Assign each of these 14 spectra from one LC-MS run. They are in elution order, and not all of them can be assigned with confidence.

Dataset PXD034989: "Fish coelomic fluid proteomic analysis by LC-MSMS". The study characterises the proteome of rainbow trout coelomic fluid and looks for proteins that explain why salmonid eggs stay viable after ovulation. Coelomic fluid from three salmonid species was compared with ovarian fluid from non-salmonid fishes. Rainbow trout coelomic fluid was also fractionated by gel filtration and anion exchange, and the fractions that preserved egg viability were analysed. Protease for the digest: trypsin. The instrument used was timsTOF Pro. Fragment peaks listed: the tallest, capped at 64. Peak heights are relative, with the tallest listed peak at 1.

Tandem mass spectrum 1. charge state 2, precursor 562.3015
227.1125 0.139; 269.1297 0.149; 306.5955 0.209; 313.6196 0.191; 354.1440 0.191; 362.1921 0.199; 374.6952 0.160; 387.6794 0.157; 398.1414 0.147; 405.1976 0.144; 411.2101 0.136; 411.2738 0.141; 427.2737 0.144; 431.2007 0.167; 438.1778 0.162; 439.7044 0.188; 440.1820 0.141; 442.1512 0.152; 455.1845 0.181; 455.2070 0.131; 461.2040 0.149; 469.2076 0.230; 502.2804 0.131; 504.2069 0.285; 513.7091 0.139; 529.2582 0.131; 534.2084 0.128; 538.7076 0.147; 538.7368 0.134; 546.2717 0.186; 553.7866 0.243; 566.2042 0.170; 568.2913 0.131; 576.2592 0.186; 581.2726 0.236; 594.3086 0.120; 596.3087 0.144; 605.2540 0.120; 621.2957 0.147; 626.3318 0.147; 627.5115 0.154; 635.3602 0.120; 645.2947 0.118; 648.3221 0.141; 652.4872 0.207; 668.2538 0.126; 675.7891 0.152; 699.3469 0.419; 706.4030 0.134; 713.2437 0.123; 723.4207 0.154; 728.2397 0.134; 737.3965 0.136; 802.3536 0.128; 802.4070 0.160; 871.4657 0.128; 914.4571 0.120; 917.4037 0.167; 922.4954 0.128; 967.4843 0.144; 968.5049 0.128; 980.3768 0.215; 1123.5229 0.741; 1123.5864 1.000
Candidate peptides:
- RDEAINHIR	35%
Explained peaks:
m/z 723.4207: y6
m/z 967.4843: y8
m/z 699.3469: b6
m/z 635.3602: y5-NH3
m/z 706.4030: y6-NH3
m/z 455.1845: b4-NH3
m/z 553.7866: precursor-NH3^2+

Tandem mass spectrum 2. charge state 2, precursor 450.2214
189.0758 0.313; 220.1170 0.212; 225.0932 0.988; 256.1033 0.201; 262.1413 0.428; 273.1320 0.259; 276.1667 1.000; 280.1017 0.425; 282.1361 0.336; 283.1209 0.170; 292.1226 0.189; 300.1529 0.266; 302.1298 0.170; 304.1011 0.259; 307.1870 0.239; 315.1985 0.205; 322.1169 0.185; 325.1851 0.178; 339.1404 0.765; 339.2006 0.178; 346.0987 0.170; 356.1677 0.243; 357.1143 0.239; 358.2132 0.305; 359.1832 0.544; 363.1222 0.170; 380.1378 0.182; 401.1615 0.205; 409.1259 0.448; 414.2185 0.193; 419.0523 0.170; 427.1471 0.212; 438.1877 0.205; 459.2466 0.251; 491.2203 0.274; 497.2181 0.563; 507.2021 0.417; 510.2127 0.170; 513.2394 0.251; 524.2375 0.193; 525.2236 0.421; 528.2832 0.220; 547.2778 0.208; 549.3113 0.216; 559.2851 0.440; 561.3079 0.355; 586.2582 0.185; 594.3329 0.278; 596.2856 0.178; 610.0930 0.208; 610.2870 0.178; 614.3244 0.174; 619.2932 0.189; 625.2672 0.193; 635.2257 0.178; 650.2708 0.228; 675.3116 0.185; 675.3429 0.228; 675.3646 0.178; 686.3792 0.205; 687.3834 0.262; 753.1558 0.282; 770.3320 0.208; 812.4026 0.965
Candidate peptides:
- SHNWLDK	65%
Explained peaks:
m/z 262.1413: y2
m/z 561.3079: y4
m/z 675.3429: y5
m/z 812.4026: y6
m/z 339.1404: b3
m/z 525.2236: b4
m/z 322.1169: b3-NH3
m/z 507.2021: b4-H2O
m/z 438.1877: internal-HNW

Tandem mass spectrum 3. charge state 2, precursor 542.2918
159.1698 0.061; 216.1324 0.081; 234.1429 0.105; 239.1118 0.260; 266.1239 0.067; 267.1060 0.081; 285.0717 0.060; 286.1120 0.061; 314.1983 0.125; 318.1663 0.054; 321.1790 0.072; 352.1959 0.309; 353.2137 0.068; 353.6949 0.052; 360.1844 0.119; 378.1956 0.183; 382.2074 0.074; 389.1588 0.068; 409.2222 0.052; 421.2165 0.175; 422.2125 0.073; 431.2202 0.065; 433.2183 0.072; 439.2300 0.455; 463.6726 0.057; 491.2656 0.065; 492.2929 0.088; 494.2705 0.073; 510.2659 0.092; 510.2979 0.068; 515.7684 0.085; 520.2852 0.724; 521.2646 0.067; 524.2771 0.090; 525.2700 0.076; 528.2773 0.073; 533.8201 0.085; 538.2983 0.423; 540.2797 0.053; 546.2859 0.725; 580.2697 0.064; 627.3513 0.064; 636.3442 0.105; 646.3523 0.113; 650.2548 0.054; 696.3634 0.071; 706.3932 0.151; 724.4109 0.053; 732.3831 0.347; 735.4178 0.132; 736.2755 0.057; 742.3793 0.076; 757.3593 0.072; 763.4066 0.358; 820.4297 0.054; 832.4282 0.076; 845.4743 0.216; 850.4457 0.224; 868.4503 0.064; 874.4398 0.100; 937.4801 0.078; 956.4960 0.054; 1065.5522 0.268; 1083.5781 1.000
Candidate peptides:
- LPNNVPQSSK	45%
Explained peaks:
m/z 234.1429: y2
m/z 321.1790: y3
m/z 546.2859: y5
m/z 439.2300: b4
m/z 538.2983: b5
m/z 763.4066: b7
m/z 850.4457: b8
m/z 937.4801: b9
m/z 216.1324: y2-H2O
m/z 431.2202: y4-H2O
m/z 528.2773: y5-H2O
m/z 627.3513: y6-H2O
m/z 742.3793: y7-NH3
m/z 421.2165: b4-H2O
m/z 520.2852: b5-H2O
m/z 521.2646: b5-NH3
m/z 832.4282: b8-H2O
m/z 735.4178: a7
m/z 1083.5781: precursor

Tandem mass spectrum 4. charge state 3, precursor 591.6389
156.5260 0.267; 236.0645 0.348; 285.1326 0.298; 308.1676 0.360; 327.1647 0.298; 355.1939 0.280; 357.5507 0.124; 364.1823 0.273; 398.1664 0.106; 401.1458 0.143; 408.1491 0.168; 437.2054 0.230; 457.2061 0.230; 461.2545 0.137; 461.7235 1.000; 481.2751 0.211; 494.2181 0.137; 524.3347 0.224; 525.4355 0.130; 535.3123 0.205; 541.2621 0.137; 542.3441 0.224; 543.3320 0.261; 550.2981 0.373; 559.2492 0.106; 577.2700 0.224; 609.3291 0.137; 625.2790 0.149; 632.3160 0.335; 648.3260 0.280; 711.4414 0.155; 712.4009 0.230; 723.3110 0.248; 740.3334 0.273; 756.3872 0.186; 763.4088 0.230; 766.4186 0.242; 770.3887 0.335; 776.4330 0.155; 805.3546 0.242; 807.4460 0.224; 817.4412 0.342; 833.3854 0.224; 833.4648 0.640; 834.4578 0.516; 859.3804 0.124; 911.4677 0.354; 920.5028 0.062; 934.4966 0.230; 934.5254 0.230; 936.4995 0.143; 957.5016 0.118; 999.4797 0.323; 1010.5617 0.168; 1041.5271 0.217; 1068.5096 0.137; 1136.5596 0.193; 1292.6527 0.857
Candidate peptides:
- FHPVSGDVTGAYPKAAR	95%
Explained peaks:
m/z 542.3441: y5
m/z 776.4330: y7
m/z 833.4648: y8
m/z 934.4966: y9
m/z 1292.6527: y13
m/z 285.1326: b2
m/z 740.3334: b7
m/z 1068.5096: b11
m/z 364.1823: b3-H2O
m/z 461.7235: b9-H2O^2+

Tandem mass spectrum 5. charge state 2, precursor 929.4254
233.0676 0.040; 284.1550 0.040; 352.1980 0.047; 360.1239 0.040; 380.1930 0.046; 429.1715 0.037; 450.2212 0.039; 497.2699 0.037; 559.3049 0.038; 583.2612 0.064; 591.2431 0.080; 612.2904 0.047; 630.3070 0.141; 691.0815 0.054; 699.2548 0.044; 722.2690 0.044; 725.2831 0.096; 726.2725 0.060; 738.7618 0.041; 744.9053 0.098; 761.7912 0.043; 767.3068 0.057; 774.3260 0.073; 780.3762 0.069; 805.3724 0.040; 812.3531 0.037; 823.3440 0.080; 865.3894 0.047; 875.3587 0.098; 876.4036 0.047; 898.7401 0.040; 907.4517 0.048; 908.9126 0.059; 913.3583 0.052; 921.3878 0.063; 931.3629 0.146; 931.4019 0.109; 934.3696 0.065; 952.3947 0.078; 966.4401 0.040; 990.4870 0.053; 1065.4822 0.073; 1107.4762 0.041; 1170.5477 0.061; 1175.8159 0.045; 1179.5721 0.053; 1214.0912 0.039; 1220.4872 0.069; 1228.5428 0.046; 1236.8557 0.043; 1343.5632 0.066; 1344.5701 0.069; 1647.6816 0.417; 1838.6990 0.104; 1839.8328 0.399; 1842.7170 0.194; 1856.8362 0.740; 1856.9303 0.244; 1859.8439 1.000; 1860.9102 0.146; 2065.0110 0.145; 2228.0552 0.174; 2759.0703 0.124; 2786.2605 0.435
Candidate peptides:
- ALGSSVDYIQVC[Carbamidomethyl]DSDTK	85%
Explained peaks:
m/z 450.2212: y4
m/z 725.2831: y6
m/z 952.3947: y8
m/z 1065.4822: y9
m/z 1228.5428: y10
m/z 1343.5632: y11
m/z 630.3070: b7
m/z 934.3696: y8-H2O
m/z 497.2699: b6-H2O
m/z 612.2904: b7-H2O
m/z 1344.5701: y11 iso1

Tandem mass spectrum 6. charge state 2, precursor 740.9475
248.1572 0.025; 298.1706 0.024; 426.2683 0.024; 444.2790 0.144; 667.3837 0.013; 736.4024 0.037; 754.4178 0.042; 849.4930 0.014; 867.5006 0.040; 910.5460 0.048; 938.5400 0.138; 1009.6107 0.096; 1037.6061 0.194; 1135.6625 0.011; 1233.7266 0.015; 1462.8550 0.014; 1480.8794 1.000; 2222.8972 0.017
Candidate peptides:
- RGQSLVSLPVPVTK	60%
Explained peaks:
m/z 248.1572: y2
m/z 444.2790: y4
m/z 938.5400: b9
m/z 1037.6061: b10
m/z 1233.7266: b12
m/z 426.2683: y4-H2O
m/z 910.5460: a9
m/z 1009.6107: a10
m/z 1480.8794: precursor

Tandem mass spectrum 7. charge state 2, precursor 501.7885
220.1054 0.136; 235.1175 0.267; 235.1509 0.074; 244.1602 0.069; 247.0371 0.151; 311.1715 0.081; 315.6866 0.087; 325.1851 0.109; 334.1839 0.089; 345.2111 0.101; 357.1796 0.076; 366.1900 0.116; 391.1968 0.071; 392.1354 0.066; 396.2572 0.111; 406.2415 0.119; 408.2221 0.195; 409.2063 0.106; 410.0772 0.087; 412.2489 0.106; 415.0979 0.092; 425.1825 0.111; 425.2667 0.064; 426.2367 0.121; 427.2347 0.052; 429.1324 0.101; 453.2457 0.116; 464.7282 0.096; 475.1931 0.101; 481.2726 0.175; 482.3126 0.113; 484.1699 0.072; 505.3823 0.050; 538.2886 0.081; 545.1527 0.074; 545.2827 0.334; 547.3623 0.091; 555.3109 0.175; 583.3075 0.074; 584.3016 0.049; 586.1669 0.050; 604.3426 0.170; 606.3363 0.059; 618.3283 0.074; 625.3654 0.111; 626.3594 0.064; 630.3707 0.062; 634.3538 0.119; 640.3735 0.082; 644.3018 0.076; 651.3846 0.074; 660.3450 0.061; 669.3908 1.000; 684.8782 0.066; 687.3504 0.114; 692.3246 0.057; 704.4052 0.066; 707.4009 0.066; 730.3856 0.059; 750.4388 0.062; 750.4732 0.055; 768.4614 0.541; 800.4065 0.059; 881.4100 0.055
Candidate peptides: unknown

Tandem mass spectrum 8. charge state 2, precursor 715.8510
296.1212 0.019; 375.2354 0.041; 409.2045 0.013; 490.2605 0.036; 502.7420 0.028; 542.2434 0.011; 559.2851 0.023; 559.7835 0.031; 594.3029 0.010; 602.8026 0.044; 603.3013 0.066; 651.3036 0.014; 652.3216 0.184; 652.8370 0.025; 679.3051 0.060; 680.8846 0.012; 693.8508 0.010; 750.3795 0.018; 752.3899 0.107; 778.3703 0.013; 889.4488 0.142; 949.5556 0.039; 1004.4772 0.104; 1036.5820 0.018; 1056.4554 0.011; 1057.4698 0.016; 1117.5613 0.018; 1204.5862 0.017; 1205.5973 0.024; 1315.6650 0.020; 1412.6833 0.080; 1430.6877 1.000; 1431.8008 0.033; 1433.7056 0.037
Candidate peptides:
- EPSLHDLTEFSR	50%
- EPSLDHLTEFSR	35%
These differ by one swap of neighbours.
Explained peaks for the leading candidate:
m/z 752.3899: y6
m/z 1004.4772: y8
m/z 502.7420: y8^2+
m/z 1117.5613: y9
m/z 559.2851: y9^2+
m/z 1204.5862: y10
m/z 602.8026: y10^2+
m/z 679.3051: b6
m/z 296.1212: b3-H2O
m/z 409.2045: b4-H2O
m/z 651.3036: a6
m/z 1430.6877: precursor
m/z 559.7835: y9^2+ iso1
m/z 1205.5973: y10 iso1

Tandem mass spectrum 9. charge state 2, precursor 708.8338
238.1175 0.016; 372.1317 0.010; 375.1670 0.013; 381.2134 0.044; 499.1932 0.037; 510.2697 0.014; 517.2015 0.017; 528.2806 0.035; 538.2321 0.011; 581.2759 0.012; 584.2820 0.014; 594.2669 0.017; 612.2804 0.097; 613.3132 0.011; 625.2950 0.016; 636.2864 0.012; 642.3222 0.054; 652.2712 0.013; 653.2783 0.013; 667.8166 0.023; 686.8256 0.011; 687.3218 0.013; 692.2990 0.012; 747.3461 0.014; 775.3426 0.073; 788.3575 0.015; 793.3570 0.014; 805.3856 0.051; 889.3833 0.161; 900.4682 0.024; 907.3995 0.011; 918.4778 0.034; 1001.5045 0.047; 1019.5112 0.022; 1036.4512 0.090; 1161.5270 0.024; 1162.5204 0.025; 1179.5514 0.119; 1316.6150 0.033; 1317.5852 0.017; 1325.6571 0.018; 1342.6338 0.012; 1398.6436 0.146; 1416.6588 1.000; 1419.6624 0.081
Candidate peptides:
- VTDNETGATFFSK	45%
Explained peaks:
m/z 381.2134: y3
m/z 528.2806: y4
m/z 1317.5852: y12
m/z 889.3833: b9
m/z 1036.4512: b10
m/z 510.2697: y4-H2O
m/z 1416.6588: precursor

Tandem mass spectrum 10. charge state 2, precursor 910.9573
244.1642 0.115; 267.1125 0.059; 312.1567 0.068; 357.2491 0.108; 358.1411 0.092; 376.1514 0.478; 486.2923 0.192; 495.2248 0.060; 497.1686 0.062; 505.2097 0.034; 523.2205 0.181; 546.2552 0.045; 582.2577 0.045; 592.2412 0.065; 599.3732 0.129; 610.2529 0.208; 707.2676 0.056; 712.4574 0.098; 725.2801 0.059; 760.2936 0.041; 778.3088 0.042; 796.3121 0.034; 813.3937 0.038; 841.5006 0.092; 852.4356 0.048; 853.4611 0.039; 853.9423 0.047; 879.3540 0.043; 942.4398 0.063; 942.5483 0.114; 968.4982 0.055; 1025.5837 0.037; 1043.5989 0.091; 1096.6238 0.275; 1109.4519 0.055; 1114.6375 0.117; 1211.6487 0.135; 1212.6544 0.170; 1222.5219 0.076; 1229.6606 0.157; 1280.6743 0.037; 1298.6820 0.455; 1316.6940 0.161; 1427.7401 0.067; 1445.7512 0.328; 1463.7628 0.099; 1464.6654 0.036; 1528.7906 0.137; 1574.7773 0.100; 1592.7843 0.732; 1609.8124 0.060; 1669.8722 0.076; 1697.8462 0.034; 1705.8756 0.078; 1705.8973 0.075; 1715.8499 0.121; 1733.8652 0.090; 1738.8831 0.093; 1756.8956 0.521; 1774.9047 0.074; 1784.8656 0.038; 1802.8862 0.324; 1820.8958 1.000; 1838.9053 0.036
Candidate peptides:
- DLMFSDSAIELIELPK	60%
Explained peaks:
m/z 244.1642: y2
m/z 357.2491: y3
m/z 486.2923: y4
m/z 599.3732: y5
m/z 712.4574: y6
m/z 841.5006: y7
m/z 1705.8973: y15
m/z 853.4611: y15^2+
m/z 796.3121: b7
m/z 1464.6654: b13
m/z 778.3088: b7-H2O

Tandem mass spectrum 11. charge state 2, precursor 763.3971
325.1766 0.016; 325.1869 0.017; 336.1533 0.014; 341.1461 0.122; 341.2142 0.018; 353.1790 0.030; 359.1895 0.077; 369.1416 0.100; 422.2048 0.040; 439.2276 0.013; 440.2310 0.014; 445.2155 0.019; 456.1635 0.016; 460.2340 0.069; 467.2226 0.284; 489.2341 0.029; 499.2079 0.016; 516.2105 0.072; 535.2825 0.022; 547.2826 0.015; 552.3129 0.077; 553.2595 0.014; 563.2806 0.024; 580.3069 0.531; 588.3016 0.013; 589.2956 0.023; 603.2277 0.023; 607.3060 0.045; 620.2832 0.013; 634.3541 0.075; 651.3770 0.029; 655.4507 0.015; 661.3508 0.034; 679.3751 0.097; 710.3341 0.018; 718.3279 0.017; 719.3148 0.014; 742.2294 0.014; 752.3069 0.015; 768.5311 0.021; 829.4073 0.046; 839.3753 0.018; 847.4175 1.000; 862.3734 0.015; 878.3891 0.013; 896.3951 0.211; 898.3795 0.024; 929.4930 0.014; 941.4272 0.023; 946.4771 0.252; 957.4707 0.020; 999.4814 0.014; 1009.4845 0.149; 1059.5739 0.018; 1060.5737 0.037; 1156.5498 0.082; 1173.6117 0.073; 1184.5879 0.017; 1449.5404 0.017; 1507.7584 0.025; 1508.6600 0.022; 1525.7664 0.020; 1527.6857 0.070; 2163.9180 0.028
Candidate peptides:
- SEIHLVEDAGTGVAK	60%
Explained peaks:
m/z 847.4175: y9
m/z 946.4771: y10
m/z 1059.5739: y11
m/z 467.2226: b4
m/z 580.3069: b5
m/z 679.3751: b6
m/z 829.4073: y9-H2O
m/z 439.2276: a4
m/z 552.3129: a5
m/z 651.3770: a6

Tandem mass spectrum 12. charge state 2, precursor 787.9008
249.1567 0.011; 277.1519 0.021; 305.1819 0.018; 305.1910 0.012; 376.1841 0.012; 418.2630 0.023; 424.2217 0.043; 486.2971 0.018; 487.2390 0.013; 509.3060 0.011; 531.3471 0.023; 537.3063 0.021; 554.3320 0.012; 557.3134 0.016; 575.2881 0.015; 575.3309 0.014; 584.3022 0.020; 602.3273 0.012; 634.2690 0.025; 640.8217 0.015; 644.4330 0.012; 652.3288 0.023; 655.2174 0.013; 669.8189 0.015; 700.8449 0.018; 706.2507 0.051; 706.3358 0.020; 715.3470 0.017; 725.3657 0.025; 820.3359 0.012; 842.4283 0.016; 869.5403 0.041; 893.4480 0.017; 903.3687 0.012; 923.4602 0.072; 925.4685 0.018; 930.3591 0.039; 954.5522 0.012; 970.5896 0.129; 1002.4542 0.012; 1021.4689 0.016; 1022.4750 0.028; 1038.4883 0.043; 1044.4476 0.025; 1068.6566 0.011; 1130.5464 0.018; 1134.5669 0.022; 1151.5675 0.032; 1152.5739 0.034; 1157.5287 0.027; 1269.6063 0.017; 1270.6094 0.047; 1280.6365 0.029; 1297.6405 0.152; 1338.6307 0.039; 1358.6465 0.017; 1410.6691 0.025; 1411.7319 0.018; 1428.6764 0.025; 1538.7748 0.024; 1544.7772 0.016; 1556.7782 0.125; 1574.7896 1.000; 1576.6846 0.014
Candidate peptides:
- LC[Carbamidomethyl]PFTC[Carbamidomethyl]QHLLGTK	30%
Explained peaks:
m/z 305.1819: y3
m/z 418.2630: y4
m/z 531.3471: y5
m/z 1044.4476: b8
m/z 1157.5287: b9
m/z 1270.6094: b10
m/z 1428.6764: b12
m/z 1410.6691: b12-H2O
m/z 706.3358: b12-NH3^2+
m/z 1574.7896: precursor

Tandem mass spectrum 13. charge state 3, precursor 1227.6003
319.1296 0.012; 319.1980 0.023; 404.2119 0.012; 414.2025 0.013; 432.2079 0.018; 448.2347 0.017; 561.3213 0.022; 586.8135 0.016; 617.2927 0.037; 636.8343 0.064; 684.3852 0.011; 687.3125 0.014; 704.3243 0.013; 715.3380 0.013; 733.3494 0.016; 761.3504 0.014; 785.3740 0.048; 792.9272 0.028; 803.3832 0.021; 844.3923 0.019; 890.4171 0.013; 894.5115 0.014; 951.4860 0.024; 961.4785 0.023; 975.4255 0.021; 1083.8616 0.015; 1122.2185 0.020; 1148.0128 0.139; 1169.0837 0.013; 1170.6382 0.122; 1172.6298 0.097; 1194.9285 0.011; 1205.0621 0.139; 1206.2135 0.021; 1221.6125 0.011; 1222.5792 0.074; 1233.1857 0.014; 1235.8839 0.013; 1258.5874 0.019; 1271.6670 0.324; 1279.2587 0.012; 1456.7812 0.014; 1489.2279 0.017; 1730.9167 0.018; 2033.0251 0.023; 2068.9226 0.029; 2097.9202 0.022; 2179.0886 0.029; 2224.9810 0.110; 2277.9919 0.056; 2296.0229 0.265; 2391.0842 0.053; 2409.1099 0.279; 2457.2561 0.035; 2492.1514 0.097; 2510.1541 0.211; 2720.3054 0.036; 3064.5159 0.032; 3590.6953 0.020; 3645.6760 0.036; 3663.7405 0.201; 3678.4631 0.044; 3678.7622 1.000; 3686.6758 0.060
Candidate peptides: no reliable match

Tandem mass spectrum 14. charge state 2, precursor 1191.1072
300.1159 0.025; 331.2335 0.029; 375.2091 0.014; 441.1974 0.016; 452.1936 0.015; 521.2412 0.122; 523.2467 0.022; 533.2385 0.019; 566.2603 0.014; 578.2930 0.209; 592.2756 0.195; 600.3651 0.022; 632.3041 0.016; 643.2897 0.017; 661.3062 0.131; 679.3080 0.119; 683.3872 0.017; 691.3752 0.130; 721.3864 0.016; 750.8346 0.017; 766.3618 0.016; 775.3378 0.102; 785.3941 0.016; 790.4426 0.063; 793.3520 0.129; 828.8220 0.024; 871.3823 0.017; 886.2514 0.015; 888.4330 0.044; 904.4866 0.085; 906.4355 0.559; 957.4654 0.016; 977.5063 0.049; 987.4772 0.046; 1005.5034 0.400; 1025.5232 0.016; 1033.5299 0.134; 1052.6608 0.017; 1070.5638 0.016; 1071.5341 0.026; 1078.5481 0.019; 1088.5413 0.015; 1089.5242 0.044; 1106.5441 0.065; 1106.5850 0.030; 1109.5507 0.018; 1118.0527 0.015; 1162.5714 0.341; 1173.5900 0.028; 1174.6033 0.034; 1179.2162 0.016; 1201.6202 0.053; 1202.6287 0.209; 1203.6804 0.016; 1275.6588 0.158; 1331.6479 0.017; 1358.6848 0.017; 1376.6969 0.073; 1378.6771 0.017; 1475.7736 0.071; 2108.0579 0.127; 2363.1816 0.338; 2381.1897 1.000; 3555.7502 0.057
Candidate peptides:
- VFSM[Oxidation]ANNIVNIEENVIC[Carbamidomethyl]SALK	90%
Explained peaks:
m/z 331.2335: y3
m/z 578.2930: y5
m/z 691.3752: y6
m/z 790.4426: y7
m/z 904.4866: y8
m/z 1033.5299: y9
m/z 1162.5714: y10
m/z 1275.6588: y11
m/z 1106.5441: b10
m/z 1331.6479: b12-NH3